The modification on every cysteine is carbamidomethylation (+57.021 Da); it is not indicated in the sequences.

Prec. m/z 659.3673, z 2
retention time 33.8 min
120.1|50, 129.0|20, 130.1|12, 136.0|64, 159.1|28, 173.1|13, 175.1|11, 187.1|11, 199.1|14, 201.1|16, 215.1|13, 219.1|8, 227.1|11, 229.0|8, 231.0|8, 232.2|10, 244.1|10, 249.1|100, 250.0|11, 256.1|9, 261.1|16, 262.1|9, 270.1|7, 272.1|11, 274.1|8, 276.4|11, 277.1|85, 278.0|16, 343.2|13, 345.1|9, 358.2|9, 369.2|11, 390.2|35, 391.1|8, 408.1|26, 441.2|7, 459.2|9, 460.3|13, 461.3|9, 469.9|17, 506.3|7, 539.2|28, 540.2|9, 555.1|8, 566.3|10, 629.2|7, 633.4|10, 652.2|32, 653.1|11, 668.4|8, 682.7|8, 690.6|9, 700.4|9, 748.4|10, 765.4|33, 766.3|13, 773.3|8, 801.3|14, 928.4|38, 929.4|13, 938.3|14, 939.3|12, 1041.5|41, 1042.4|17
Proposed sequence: IYIYILMFNK
Estimated confidence: very high, 99%
Formula: C66H100N12O14S; Share of listed intensity explained: 58%; Bonds covered: 7 of 9; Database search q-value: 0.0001; Protein: Integrator complex subunit 10 (IntS10, Q9VZM7); Observed mass: 1316.720 Da; Residues the ladder does not order: I1-Y2, N9-K10
Interpreted peaks: {"immonium F": 120.1, "y1-H2O": 129.0, "immonium Y": 136.0, "y2-NH3": 244.1, "a2": 249.1, "y2": 261.1, "b2": 277.1, "b3": 390.2, "b3 13C": 391.1, "y3": 408.1, "y4": 539.2, "y4 13C": 540.2, "y5": 652.2, "y5 13C": 653.1, "y6": 765.4, "y6 13C": 766.3, "y7": 928.4, "y7 13C": 929.4, "y8": 1041.5, "y8 13C": 1042.4}

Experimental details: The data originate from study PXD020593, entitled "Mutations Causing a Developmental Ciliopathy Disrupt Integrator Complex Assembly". Species in the dataset: Drosophila melanogaster and Homo sapiens. Experimental condition: strain: S2. Cleaved with trypsin. Measured on Orbitrap Fusion. Fragment m/z values are accurate only to about 0.5.